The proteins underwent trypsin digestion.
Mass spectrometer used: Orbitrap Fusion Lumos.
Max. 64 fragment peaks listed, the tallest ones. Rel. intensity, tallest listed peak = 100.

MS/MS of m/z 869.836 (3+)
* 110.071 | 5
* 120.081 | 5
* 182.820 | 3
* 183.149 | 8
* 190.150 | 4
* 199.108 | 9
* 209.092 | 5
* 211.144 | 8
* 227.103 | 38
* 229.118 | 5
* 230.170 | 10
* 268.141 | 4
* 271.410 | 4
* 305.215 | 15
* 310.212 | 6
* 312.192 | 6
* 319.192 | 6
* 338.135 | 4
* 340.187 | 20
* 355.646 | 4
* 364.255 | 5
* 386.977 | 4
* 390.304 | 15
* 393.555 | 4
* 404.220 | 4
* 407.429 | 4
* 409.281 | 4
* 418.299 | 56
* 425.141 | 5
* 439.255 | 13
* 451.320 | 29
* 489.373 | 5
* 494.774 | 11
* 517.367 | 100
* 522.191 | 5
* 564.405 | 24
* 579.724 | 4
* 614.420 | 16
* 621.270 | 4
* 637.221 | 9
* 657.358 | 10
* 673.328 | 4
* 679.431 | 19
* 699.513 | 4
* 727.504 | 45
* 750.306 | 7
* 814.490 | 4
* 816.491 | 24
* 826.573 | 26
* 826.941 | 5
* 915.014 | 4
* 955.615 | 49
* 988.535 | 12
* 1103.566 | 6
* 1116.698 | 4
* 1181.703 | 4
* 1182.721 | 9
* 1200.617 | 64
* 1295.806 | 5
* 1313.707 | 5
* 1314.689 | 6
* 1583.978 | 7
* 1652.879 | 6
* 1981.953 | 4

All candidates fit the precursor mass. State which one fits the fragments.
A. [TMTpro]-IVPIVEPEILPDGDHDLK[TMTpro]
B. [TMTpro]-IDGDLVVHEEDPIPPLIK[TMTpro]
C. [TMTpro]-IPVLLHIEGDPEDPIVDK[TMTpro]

Option A, [TMTpro]-IVPIVEPEILPDGDHDLK[TMTpro]. The matched b and y ions number 19 for A, 3 for B and 4 for C.

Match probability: 0.99
What each peak is: y1 (451.320); y2 (564.405); y3 (679.431); y4 (816.491); y6 (988.535); y6(2+) (494.774); y7 (1103.566); y8 (1200.617); y9 (1313.707); y9(2+) (657.358); y12 (1652.879); y12(2+) (826.941); b1 (418.299); b2 (517.367); b3 (614.420); b4 (727.504); b5 (826.573); b6 (955.615); b8 (1181.703); a1 (390.304); a2 (489.373); a4 (699.513); int. PI-28 (183.149); int. EP-28 (199.108); int. EP-18 (209.092); int. PI (211.144); int. EP (227.103); int. VE (229.118); int. VPI (310.212); int. PEI (340.187); int. VPIV (409.281); int. DGDH (425.141); int. PIVE (439.255); int. PDGDH (522.191); int. PDGDHD (637.221); immonium H (110.071); tag ion (305.215)